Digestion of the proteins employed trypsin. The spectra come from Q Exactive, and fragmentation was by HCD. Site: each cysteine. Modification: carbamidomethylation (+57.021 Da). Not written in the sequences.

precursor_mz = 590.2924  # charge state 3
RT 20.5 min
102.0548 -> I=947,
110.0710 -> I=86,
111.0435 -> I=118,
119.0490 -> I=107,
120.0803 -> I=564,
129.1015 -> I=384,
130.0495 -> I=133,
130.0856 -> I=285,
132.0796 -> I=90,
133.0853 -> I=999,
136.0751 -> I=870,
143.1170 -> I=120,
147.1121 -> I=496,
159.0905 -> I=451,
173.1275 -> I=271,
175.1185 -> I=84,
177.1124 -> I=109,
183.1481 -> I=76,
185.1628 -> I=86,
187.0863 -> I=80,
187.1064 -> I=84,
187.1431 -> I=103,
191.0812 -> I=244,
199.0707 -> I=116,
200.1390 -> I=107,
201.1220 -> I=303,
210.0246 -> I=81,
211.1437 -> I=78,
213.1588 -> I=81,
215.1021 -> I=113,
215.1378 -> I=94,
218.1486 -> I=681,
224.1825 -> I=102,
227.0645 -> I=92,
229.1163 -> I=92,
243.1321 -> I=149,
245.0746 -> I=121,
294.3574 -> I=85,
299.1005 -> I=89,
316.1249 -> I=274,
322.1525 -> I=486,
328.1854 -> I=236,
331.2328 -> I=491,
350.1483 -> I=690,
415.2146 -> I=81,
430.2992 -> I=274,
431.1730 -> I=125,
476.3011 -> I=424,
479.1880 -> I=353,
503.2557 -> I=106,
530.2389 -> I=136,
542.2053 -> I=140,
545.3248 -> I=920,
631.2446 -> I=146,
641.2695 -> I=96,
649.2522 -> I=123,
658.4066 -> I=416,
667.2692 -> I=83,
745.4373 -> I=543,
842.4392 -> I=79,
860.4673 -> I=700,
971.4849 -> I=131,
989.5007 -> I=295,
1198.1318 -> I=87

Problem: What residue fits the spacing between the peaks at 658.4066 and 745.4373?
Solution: Taking the difference yields 87.0307, in agreement with serine (S), residue mass 87.0320.

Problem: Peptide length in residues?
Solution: Number of residues: 15.

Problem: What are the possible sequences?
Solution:
1. YWESTLEDSLDVIAK	99%

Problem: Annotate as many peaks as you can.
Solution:
- imm. E, 102.05
- y1-H2O, 129.10
- y1-NH3, 130.09
- imm. Y, 136.08
- y1, 147.11
- imm. W, 159.09
- int VI-CO, 185.16
- int DV-CO, 187.11
- int TL-CO, 187.14
- y2-H2O, 200.14
- y2-NH3, 201.12
- int VI, 213.16
- int DV, 215.10
- int TL, 215.14
- y2, 218.15
- int ED-H2O, 227.06
- int LD, 229.12
- int LE, 243.13
- int ED, 245.07
- int WE, 316.12
- a2, 322.15
- int LDV, 328.19
- y3, 331.23
- b2, 350.15
- int SLDV, 415.21
- y4, 430.30
- int DSLD, 431.17
- b3, 479.19
- y5, 545.32
- b5-H2O, 649.25
- y6, 658.41
- b5, 667.27
- y7, 745.44
- y8, 860.47
- y9-H2O, 971.48
- y9, 989.50

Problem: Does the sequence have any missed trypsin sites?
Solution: There are none.

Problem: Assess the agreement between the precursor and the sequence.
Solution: The error is -0.7 ppm relative to the theoretical m/z of 590.2928.